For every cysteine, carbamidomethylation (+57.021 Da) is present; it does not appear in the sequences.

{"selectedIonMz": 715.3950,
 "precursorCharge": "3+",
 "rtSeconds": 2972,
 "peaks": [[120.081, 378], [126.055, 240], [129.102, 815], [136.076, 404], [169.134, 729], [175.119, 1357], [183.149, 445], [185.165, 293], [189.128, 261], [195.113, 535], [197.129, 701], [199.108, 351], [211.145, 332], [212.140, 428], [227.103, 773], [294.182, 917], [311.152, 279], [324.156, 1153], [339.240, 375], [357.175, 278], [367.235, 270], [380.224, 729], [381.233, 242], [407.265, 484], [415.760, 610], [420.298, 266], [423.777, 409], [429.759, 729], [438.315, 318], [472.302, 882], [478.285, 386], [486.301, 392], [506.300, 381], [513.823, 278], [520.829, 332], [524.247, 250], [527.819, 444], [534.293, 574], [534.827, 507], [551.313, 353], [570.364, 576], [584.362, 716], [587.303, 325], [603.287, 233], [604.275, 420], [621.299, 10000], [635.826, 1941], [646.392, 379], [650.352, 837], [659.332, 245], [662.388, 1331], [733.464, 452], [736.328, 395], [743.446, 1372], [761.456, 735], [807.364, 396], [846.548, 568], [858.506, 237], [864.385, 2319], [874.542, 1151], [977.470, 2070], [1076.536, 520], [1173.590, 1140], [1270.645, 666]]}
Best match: PPEPIKVIPPVLGADPFSDR
Assignment confidence: 99%
Other possibilities: none close
Modified residues: none
Chemical formula: C100H158N24O28
Theoretical neutral mass: 2143.1677 Da
Backbone bonds with an ion: 15 of 19
Order not fixed by the main ion series: P4-I5, F17-D19
Peak identities: Imm-F (120.081), int PV-CO (169.134), y1 (175.119), int PI-CO (183.149), b2 (195.113), int PV (197.129), int PE-CO (199.108), int PI (211.145), int PE (227.103), int PPV (294.182), y5++ (311.152), b3 (324.156), int PIK (339.240), int LGAD (357.175), int PVLG (367.235), b7++ (381.233), int VIPP (407.265), b9++ (486.301), a5 (506.300), y4 (524.247), b5 (534.293), b10++ (534.827), b11++ (584.362), y11++ (587.303), y5-H2O (603.287), y5-NH3 (604.275), y5 (621.299), y12++ (635.826), b6 (662.388), a7 (733.464), y6 (736.328), b7-H2O (743.446), b7 (761.456), y7 (807.364), a8 (846.548), y8 (864.385), b8 (874.542), y9 (977.470), y10 (1076.536), y11 (1173.590), y12 (1270.645)

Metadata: Fragmentation used: HCD. These are synthetic peptides, not a digest.